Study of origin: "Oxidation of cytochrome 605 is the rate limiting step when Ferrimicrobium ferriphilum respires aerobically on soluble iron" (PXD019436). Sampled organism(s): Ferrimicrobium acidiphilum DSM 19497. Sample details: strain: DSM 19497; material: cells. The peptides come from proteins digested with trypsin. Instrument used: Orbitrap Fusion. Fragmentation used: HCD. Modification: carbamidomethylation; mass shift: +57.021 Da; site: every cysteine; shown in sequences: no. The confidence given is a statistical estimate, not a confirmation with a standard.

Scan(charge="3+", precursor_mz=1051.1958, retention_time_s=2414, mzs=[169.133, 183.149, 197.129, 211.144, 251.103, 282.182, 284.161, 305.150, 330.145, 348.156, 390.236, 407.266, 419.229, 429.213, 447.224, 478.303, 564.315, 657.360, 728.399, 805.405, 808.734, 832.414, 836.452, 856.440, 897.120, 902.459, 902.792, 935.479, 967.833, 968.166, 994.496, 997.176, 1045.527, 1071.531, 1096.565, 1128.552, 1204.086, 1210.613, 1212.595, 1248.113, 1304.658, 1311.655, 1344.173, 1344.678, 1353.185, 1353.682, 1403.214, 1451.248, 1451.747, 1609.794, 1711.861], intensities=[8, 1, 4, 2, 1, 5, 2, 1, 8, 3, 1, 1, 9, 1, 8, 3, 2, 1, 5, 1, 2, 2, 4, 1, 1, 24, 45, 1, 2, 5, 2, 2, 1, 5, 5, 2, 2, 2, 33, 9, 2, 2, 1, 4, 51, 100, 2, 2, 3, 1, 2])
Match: YSPVPLAPANPFADANSKTNPYPYSVTAAK
Assignment confidence: probable
PTMs: none
Precursor mass error: -0.2 ppm
Matched intensity: 79%
Bonds covered: 14 of 29
Protein's organism: Ferrimicrobium acidiphilum
Precursor neutral mass: 3150.566 Da
Peptide ends: one end was not made by the enzyme
Residues the ladder does not order: Y1-S2, P8-A9, P11-D14, A15-K18, P21-Y22, P23-V26, T27-K30
Annotation:
- PV-CO internal, 169.133
- PL-CO internal, 183.149
- PV internal, 197.129
- PL internal, 211.144
- b2, 251.103
- PLA internal, 282.182
- SPV internal, 284.161
- b3-H2O, 330.145
- b3, 348.156
- y4, 390.236
- PVPL internal, 407.266
- a4, 419.229
- b4-H2O, 429.213
- b4, 447.224
- PVPLA internal, 478.303
- PLAPAN internal, 564.315
- b6, 657.360
- b7, 728.399
- y8, 836.452
- y16++, 856.440
- y27+++, 935.479
- y28+++, 967.833
- y28+++ isotope, 968.166
- precursor-NH3+++, 1045.527
- y20++, 1071.531
- y10, 1096.565
- y21++, 1128.552
- y23-NH3++, 1204.086
- y11, 1210.613
- y23++, 1212.595
- y24++, 1248.113
- y25++, 1304.658
- y12, 1311.655
- y26-H2O++, 1344.173
- y26-NH3++, 1344.678
- y26++, 1353.185
- y26++ isotope, 1353.682
- y28++, 1451.248
- y28++ isotope, 1451.747
- y16, 1711.861